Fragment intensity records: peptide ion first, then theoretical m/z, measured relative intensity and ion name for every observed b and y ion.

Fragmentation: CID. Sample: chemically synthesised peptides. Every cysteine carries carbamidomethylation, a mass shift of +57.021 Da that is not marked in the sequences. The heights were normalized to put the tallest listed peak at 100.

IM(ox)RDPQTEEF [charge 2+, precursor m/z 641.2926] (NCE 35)
261.127 2 b2
295.129 9 y2
379.187 1 b6^2
417.228 8 b3
424.171 4 y3
429.711 2 b7^2
494.232 17 b8^2
525.219 11 y4
532.255 31 b4
558.753 100 b9^2
584.751 6 y9^2
629.308 2 b5
653.278 1 y5
750.330 21 y6
757.366 27 b6
858.414 17 b7
865.357 5 y7
987.456 43 b8
1021.458 6 y8
1116.499 3 b9
1168.494 1 y9

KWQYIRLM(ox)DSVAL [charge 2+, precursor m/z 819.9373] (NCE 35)
302.207 1 y3
315.182 6 b2
389.239 2 y4
438.248 1 b6^2
443.240 3 b3
460.747 1 y8^2
494.790 1 b7^2
504.266 1 y5
517.289 1 y9^2
568.308 1 b8^2
606.303 3 b4
625.821 27 b9^2
651.302 4 y6
669.337 16 b10^2
718.871 100 b11^2
719.388 100 b5
754.390 72 b12^2
755.890 15 y12^2
764.386 6 y7
875.489 8 b6
920.487 12 y8
988.573 6 b7
1033.571 8 y9
1135.608 6 b8
1196.634 15 y10
1250.635 6 b9
1324.693 14 y11
1337.667 1 b10
1436.735 2 b11
1507.773 1 b12
1510.772 11 y12

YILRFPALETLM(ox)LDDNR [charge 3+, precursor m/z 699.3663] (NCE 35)
202.598 1 y3^2
260.112 1 y4^2
277.155 4 b2
289.162 15 y2
347.208 1 b5^2
390.171 9 y6^2
390.239 9 b3
395.734 1 b6^2
404.189 12 y3
431.253 3 b7^2
446.713 10 y7^2
487.795 15 b8^2
497.237 17 y8^2
519.216 59 y4
546.340 10 b4
552.316 17 b9^2
561.758 6 y9^2
602.840 54 b10^2
618.300 8 y10^2
632.300 64 y5
653.819 1 y11^2
659.382 63 b11^2
693.408 3 b5
702.345 1 y12^2
732.900 100 b12^2
775.880 11 y13^2
779.335 92 y6
789.442 76 b13^2
846.955 35 b14^2
853.930 3 y14^2
861.498 15 b7
892.419 20 y7
904.469 12 b15^2
961.490 6 b16^2
967.014 1 y16^2
974.582 19 b8
993.467 14 y8
1103.625 19 b9
1122.510 7 y9
1204.672 11 b10
1235.594 1 y10
1306.631 1 y11
1317.757 5 b11
1464.792 1 b12

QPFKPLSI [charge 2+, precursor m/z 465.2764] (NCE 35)
132.102 1 y1
219.134 13 y2
226.119 1 b2
251.145 1 b4^2
279.186 1 y5^2
332.218 1 y3
352.721 6 y6^2
356.213 1 b6^2
373.187 1 b3
399.729 2 b7^2
401.247 1 y7^2
429.271 100 y4
501.282 1 b4
557.366 12 y5
598.335 1 b5
704.434 4 y6
711.419 1 b6
798.451 1 b7
801.487 1 y7

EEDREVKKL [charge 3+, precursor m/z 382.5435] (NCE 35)
132.102 3 y1
194.650 3 y3^2
244.184 100 y4^2
259.092 5 b2
260.197 7 y2
374.119 21 b3
386.756 12 y6^2
388.292 10 y3
444.269 27 y7^2
487.360 1 y4
507.764 95 b8^2
508.790 63 y8^2
530.221 1 b4
659.263 11 b5
758.332 1 b6
886.427 1 b7
887.531 1 y7

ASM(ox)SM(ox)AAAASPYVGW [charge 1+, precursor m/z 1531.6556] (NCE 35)
524.250 1 y4
540.179 1 b5
611.216 3 b6
621.303 13 y5
682.253 7 b7
708.335 20 y6
753.291 17 b8
779.372 6 y7
824.328 26 b9
850.409 11 y8
911.360 46 b10
921.446 8 y9
992.484 5 y10
1008.412 1 b11
1139.519 2 y11
1171.476 17 b12
1226.551 4 y12
1270.544 100 b13
1327.566 27 b14
1373.586 3 y13
1460.618 1 y14

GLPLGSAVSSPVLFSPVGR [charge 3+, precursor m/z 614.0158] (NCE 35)
175.119 3 y1
214.634 3 y4^2
232.140 3 y2
258.150 3 y5^2
268.166 3 b3
331.685 14 y6^2
381.250 4 b4
388.227 22 y7^2
428.262 68 y4
438.271 3 b5
486.287 26 y9^2
515.294 75 y5
525.303 14 b6
596.340 96 b7
622.854 9 y12^2
658.372 3 y13^2
662.362 100 y6
695.409 8 b8
701.888 6 y14^2
730.399 17 y15^2
775.446 25 y7
782.441 7 b9
786.941 6 y16^2
835.467 15 y17^2
869.473 8 b10
874.515 2 y8
892.009 2 y18^2
966.525 7 b11
971.567 2 y9
1058.599 1 y10
1065.594 18 b12
1145.631 1 y11
1178.678 4 b13
1244.700 1 y12

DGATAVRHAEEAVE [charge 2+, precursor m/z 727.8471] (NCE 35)
244.093 1 b3
247.129 1 y2
318.166 1 y3
336.177 1 b7^2
345.140 1 b4
404.707 1 b8^2
416.178 1 b5
440.225 1 b9^2
447.209 1 y4
504.746 5 b10^2
515.246 1 b6
520.262 1 y9^2
555.781 1 y10^2
569.268 26 b11^2
576.251 1 y5
604.786 100 b12^2
641.823 1 y12^2
647.288 1 y6
654.321 32 b13^2
670.334 7 y13^2
671.347 3 b7
784.347 2 y7
808.406 3 b8
879.443 5 b9
940.448 3 y8
1008.486 4 b10
1039.517 2 y9
1110.554 1 y10
1137.528 2 b11
1208.565 2 b12
1211.601 1 y11
1282.639 1 y12
1307.634 1 b13
1339.660 1 y13